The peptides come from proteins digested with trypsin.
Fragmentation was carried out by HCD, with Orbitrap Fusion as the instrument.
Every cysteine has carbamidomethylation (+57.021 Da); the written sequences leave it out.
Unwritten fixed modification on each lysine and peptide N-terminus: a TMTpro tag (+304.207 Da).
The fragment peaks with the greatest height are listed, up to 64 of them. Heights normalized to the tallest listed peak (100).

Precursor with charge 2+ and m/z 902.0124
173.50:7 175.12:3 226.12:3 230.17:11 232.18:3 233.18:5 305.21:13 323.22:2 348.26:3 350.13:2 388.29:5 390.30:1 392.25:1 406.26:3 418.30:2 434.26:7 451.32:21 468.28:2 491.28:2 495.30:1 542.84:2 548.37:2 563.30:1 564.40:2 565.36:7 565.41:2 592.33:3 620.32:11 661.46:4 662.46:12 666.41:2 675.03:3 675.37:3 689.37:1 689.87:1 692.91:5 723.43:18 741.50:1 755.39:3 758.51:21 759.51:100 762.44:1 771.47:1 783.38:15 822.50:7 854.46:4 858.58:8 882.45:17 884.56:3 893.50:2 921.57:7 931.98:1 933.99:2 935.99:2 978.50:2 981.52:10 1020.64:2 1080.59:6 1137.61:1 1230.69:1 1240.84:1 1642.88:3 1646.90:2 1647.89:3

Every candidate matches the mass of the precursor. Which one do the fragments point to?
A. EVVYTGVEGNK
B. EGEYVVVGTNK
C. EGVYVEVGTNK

EGEYVVVGTNK, listed as B. How many b and y ions match? 3 for A, 15 for B and 10 for C.

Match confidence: firm, 99%
Peak assignments: {"y(1)": 451.32, "y(4)": 723.43, "b(5)": 882.45, "b(4)": 783.38, "tag ion": 305.21, "b(3)": 620.32, "b(6)": 981.52, "y(6)": 921.57, "y(5)": 822.50, "b(1)": 434.26, "y(2)": 565.36, "b(7)": 1080.59, "a(5)": 854.46, "a(3)": 592.33, "a(1)": 406.26, "a(4)": 755.39, "b(2)": 491.28, "y(3)": 666.41, "internal-GEY": 350.13, "y(7)": 1020.64, "parent-NH3 2+": 893.50, "b(8)": 1137.61}